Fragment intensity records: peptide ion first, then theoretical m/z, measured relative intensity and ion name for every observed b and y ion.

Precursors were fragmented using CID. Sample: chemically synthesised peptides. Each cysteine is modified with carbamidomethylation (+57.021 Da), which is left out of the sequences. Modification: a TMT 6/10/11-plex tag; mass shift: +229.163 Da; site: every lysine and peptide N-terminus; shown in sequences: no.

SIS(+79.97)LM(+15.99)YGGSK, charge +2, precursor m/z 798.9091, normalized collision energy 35
317.202 -> I=5 "b1"
376.276 -> I=21 "y1"
430.286 -> I=7 "b2"
463.308 -> I=3 "y2"
500.770 -> I=4 "y7++"
520.329 -> I=6 "y3"
577.351 -> I=14 "y4"
584.270 -> I=2 "y8++"
597.285 -> I=1 "b3"
710.369 -> I=6 "b4"
740.414 -> I=100 "y5"
857.404 -> I=9 "b5"
887.449 -> I=10 "y6"
1000.534 -> I=20 "y7"
1020.467 -> I=4 "b6"
1077.489 -> I=3 "b7"
1134.510 -> I=2 "b8"
1167.532 -> I=5 "y8"
1221.542 -> I=2 "b9"
1280.616 -> I=2 "y9"

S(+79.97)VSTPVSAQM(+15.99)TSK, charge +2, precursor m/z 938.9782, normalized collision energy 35
376.276 -> I=26 "y1"
397.169 -> I=15 "b1"
463.308 -> I=14 "y2"
496.237 -> I=5 "b2"
499.263 -> I=1 "y7++"
564.355 -> I=10 "y3"
583.269 -> I=3 "b3"
597.323 -> I=5 "y9++"
647.847 -> I=51 "y10++"
684.317 -> I=7 "b4"
691.363 -> I=7 "y11++"
711.391 -> I=12 "y4"
740.898 -> I=3 "y12++"
781.369 -> I=5 "b5"
839.449 -> I=34 "y5"
880.438 -> I=36 "b6"
910.487 -> I=30 "y6"
997.519 -> I=45 "y7"
1038.507 -> I=3 "b8"
1096.587 -> I=2 "y8"
1166.566 -> I=8 "b9"
1193.640 -> I=100 "y9"
1294.687 -> I=22 "y10"
1313.601 -> I=4 "b10"
1381.719 -> I=22 "y11"
1480.788 -> I=16 "y12"
1501.681 -> I=4 "b12"

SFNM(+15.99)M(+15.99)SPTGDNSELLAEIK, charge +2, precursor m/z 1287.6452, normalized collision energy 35
376.276 -> I=14 "y1"
489.360 -> I=43 "y2"
618.402 -> I=29 "y3"
689.440 -> I=43 "y4"
802.524 -> I=29 "y5"
915.608 -> I=29 "y6"
959.416 -> I=14 "b6"
1157.517 -> I=14 "b8"
1214.538 -> I=57 "b9"
1245.725 -> I=100 "y9"
1329.565 -> I=57 "b10"
1417.774 -> I=14 "y11"
1615.874 -> I=43 "y13"
1659.683 -> I=14 "b13"
1702.906 -> I=14 "y14"
1885.851 -> I=14 "b15"

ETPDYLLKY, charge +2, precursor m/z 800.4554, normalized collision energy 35
359.213 -> I=28 "b1"
460.260 -> I=31 "b2"
539.339 -> I=28 "y2"
652.423 -> I=20 "y3"
672.340 -> I=84 "b4"
709.918 -> I=100 "b8++"
765.507 -> I=12 "y4"
835.404 -> I=10 "b5"
928.570 -> I=86 "y5"
948.488 -> I=18 "b6"
1043.597 -> I=5 "y6"
1061.572 -> I=19 "b7"
1140.650 -> I=63 "y7"
1241.698 -> I=26 "y8"

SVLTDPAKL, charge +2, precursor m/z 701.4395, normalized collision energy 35
317.202 -> I=3 "b1"
416.271 -> I=9 "b2"
489.360 -> I=6 "y2"
529.355 -> I=11 "b3"
543.342 -> I=1 "y8++"
560.397 -> I=1 "y3"
630.402 -> I=7 "b4"
635.892 -> I=26 "b8++"
657.450 -> I=100 "y4"
745.429 -> I=92 "b5"
772.477 -> I=6 "y5"
873.524 -> I=9 "y6"
913.519 -> I=2 "b7"
986.608 -> I=10 "y7"
1085.677 -> I=4 "y8"

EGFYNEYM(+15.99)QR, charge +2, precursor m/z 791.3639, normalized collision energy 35
303.178 -> I=4 "y2"
359.213 -> I=27 "b1"
416.234 -> I=12 "b2"
450.213 -> I=2 "y3"
563.303 -> I=31 "b3"
613.276 -> I=48 "y4"
726.366 -> I=23 "b4"
742.319 -> I=12 "y5"
840.409 -> I=19 "b5"
856.362 -> I=10 "y6"
969.452 -> I=100 "b6"
1019.425 -> I=18 "y7"
1132.515 -> I=38 "b7"
1166.494 -> I=5 "y8"
1223.515 -> I=33 "y9"
1279.550 -> I=14 "b8"
1407.609 -> I=14 "b9"